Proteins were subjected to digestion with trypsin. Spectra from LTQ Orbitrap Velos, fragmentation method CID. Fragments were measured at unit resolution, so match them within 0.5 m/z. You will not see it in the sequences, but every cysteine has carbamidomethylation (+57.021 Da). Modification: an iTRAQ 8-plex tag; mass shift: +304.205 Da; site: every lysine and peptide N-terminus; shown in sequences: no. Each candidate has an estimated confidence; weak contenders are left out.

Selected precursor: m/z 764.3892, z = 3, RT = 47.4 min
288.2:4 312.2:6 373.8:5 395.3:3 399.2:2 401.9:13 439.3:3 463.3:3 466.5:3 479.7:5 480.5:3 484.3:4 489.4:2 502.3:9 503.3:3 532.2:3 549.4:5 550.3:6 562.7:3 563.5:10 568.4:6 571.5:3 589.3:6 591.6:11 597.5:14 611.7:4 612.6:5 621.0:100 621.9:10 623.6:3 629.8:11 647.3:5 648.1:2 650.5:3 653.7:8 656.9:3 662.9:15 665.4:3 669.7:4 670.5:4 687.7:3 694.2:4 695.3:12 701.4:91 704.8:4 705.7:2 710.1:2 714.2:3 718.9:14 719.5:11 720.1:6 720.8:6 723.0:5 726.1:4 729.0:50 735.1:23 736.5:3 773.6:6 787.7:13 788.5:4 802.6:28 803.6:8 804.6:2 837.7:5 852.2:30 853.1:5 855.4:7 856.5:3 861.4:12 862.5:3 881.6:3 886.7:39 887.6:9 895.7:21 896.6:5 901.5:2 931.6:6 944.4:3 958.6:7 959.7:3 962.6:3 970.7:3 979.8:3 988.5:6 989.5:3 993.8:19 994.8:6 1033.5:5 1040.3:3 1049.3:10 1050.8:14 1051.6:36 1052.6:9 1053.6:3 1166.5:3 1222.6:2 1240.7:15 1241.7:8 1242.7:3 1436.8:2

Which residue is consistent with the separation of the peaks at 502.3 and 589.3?
Observed difference: 87.0. Matching residue: serine (S). Residue mass: 87.0.

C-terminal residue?
Alanine, A.

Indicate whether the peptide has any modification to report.
No, none to report.

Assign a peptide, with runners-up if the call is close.
RLLDEGHDPVHESPVDTA (confidence 0.99)

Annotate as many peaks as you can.
mz,ion
401.9,b4++
484.3,y5-H2O
502.3,y5
503.3,y5 iso1
563.5,b7++
589.3,y6
597.5,b13+++
621.0,b8++
629.8,b14+++
662.9,b15+++
687.7,b3
701.4,b16+++
718.9,b10++
735.1,b17+++
787.7,b11++
802.6,b4
803.6,b4 iso1
852.2,b12++
855.4,y8
856.5,y8 iso1
886.7,b13-H2O++
895.7,b13++
931.6,b5
988.5,b6
989.5,b6 iso1
993.8,b15++
1050.8,b16++
1051.6,y10
1052.6,y10 iso1
1166.5,y11
1240.7,b8
1241.7,b8 iso1
1436.8,b10

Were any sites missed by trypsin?
Yes, 1; the enzyme did not cut after R1.

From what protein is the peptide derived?
Secretogranin-1 (Chgb, O35314, Rattus norvegicus), residues 434 to 451.

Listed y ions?
y5, y6, y8, y10 and y11.